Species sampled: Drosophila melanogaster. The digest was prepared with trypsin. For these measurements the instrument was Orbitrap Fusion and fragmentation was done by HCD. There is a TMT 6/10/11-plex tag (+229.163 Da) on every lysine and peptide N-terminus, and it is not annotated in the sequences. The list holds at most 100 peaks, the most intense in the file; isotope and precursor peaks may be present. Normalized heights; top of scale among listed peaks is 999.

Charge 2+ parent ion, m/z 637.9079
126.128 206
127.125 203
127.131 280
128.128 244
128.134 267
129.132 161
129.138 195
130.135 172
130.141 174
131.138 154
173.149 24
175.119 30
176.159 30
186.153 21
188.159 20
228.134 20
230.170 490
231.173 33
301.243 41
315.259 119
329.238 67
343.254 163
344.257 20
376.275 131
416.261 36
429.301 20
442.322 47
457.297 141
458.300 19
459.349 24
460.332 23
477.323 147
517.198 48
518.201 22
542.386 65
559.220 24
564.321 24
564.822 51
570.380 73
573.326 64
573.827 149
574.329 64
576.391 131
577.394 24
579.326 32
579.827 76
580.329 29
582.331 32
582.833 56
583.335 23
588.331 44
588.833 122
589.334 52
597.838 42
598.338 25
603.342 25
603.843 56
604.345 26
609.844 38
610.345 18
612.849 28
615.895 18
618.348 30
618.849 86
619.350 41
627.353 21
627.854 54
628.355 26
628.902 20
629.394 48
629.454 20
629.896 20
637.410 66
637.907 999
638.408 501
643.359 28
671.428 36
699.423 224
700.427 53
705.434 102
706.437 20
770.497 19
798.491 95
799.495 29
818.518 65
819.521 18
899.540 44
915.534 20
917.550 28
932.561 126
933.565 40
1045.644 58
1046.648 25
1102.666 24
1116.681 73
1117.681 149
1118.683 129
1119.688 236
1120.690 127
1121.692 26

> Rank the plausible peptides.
{"LNLEVTK": "99%"}

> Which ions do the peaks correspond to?
126.128 -> reporter; 127.125 -> reporter; 127.131 -> reporter; 128.128 -> reporter; 128.134 -> reporter; 129.132 -> reporter; 129.138 -> reporter; 130.135 -> reporter; 130.141 -> reporter; 131.138 -> reporter; 230.170 -> intact tag; 231.173 -> intact tag 13C; 315.259 -> a1; 343.254 -> b1; 344.257 -> b1 13C; 376.275 -> y1; 429.301 -> a2; 457.297 -> b2; 458.300 -> b2 13C; 477.323 -> y2; 542.386 -> a3; 570.380 -> b3; 576.391 -> y3; 577.394 -> y3 13C; 628.902 -> precursor-18^2; 629.394 -> precursor-17^2; 629.896 -> precursor-17^2 13C; 637.907 -> precursor^2; 638.408 -> precursor^2 13C; 671.428 -> a4; 699.423 -> b4; 700.427 -> b4 13C; 705.434 -> y4; 706.437 -> y4 13C; 770.497 -> a5; 798.491 -> b5; 799.495 -> b5 13C; 818.518 -> y5; 819.521 -> y5 13C; 899.540 -> b6; 915.534 -> y6-17; 932.561 -> y6; 933.565 -> y6 13C

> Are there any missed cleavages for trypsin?
No, none.

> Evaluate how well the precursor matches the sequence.
Calculated m/z 637.9078 implies an error of +0.1 ppm.

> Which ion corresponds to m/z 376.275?
The peak at m/z 376.275 belongs to y1, i.e. the last residue (K), charge 1+.